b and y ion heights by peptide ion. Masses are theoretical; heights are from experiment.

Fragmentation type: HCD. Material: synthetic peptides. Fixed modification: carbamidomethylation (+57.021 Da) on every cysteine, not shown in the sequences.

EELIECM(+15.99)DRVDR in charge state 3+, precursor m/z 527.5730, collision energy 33
175.119 42 y1
259.092 19 b2
273.161 10 y4++
372.177 5 b3
404.193 2 y6++
484.208 24 y7++
545.315 3 y4
548.729 100 y8++
605.271 51 y9++
661.813 32 y10++
726.334 7 y11++

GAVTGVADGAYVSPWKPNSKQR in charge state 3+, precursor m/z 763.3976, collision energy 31
129.066 4 b2
175.119 4 y1
228.134 25 b3
329.182 24 b4
386.203 19 b5
485.272 10 b6
570.817 11 y9++
614.333 10 y10++
663.867 6 y11++
729.400 33 y6
745.399 13 y12++
780.918 8 y13++
809.428 39 y14++
857.495 6 y7
866.942 39 y15++
902.460 100 y16++
951.995 30 y17++
980.505 66 y18++
1031.029 69 y19++
1080.563 5 y20++
1140.627 26 y9
1227.659 18 y10
1489.791 4 y12

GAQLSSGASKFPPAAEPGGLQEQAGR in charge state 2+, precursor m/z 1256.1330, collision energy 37
129.066 7 b2
175.119 9 y1
257.124 26 b3
370.208 3 b4
431.236 11 y4
457.241 4 b5
544.273 4 b6
560.279 6 y5
672.331 6 b8
739.373 17 y15++
759.363 4 b9
801.421 3 y7
858.443 5 y8
915.464 4 y9
1012.517 64 y10
1034.526 23 b11
1141.560 7 y11
1212.597 10 y12
1283.634 5 y13
1380.687 20 y14
1477.739 100 y15
1624.808 23 y16
1839.935 6 y18

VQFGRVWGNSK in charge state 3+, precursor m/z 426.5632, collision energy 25
147.113 2 y1
228.134 11 b2
234.145 2 y2
294.666 1 b5++
296.148 1 y5++
348.188 1 y3
375.203 1 b3
405.209 3 y4
423.733 1 y7++
452.243 8 y8++
522.772 1 b9++
525.778 100 y9++
588.325 1 b5
589.807 36 y10++
591.289 2 y5
687.394 1 b6
690.357 1 y6
903.480 1 y8

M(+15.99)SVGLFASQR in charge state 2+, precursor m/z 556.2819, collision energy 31
175.119 5 y1
235.075 32 b2
303.178 2 y2
304.661 1 y5++
334.143 25 b3
361.203 1 y6++
390.210 10 y3
391.165 4 b4
439.248 1 y8++
461.247 21 y4
504.249 2 b5
608.315 47 y5
721.399 15 y6
778.421 100 y7
877.489 29 y8
964.521 12 y9

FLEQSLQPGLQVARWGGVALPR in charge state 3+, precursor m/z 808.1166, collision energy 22
261.160 11 b2
272.172 1 y2
390.202 7 b3
456.293 1 y4
506.296 1 y9++
518.261 5 b4
541.815 2 y10++
591.349 2 y11++
605.293 5 b5
612.383 1 y6
655.378 3 y12++
669.404 1 y7
711.920 1 y13++
718.377 8 b6
740.431 3 y14++
784.433 1 b14++
788.957 100 y15++
846.436 12 b7
852.986 40 y16++
855.484 1 y8
877.473 1 b15++
905.984 1 b16++
909.529 18 y17++
943.488 1 b8
953.044 24 y18++
1000.510 1 b9
1017.074 17 y19++
1019.547 1 b19++
1081.595 17 y20++
1113.594 1 b10
1138.137 1 y21++
1241.652 1 b11
1340.721 1 b12